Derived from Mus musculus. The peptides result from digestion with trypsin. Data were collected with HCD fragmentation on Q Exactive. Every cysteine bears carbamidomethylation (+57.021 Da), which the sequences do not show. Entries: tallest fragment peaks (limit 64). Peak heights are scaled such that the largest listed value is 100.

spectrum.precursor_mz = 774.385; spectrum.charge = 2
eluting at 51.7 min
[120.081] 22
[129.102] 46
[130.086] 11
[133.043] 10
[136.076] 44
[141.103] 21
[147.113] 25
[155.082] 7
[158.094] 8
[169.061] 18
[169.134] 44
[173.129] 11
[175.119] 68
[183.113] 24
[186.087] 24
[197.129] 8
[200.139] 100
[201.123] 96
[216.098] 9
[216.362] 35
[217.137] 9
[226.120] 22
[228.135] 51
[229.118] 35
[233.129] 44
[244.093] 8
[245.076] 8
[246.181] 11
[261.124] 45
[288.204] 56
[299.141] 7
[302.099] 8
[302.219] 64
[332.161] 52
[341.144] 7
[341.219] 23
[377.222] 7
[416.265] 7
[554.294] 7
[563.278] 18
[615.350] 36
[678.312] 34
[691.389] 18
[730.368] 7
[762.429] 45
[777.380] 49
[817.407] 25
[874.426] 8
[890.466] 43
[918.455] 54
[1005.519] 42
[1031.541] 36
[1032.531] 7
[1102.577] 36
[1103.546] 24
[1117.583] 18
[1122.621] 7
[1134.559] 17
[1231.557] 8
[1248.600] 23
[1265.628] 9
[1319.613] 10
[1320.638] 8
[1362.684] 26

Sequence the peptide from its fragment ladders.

In neutral form, the 2+ precursor at m/z 774.385 has a mass of 1546.755 Da.

The y series is read from the C-terminus and starts from water plus a proton (19.018):
y1 175.119: +156.101 = R
y2 288.204: +113.085 = L/I
y? 615.350: +327.146 = residues not identified by this step
y? 730.368: +115.018 = D
y? 817.407: +87.039 = S
y? 918.455: +101.048 = T
y? 1031.541: +113.086 = L/I
y? 1102.577: +71.036 = A
y? 1265.628: +163.051 = Y
y? 1362.684: +97.056 = P
From: last y ion; to: whole peptide (MH+); difference: 185.08 = a gap that could be A + N, or G + Q

These steps get as far as [185.08]PYALTSD[327.146]LR, leaving the gaps open. Each L may be isoleucine.

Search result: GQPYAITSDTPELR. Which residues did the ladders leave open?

The gap of 185.08 is GQ, calculated 185.080.
The gap of 327.146 is TPE, calculated 327.143.
Whole peptide: calculated 1546.763 Da, measured 1546.755.

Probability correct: 99%
Annotation: y(1)+ (175.12), y(2)+ (288.20), y(8)+ (918.46), int PYA (332.16), immonium Y (136.08), y(10)+ (1102.58), y(9)+ (1031.54), y(5)+ (615.35), y(12)+ (1362.68), y(7)+ (817.41), b(2)+ (186.09), y(11)-NH3+ (1248.60), b(2)-NH3+ (169.06), y(11)+ (1265.63), a(2)+ (158.09), y(6)+ (730.37)
Looks chimeric with: DIANENEAQFQIR (2+, m/z 774.38): b(2)+ (229.12), y(3)+ (416.27), y(5)+ (691.39), y(6)+ (762.43), y(8)+ (1005.52), y(9)+ (1134.56)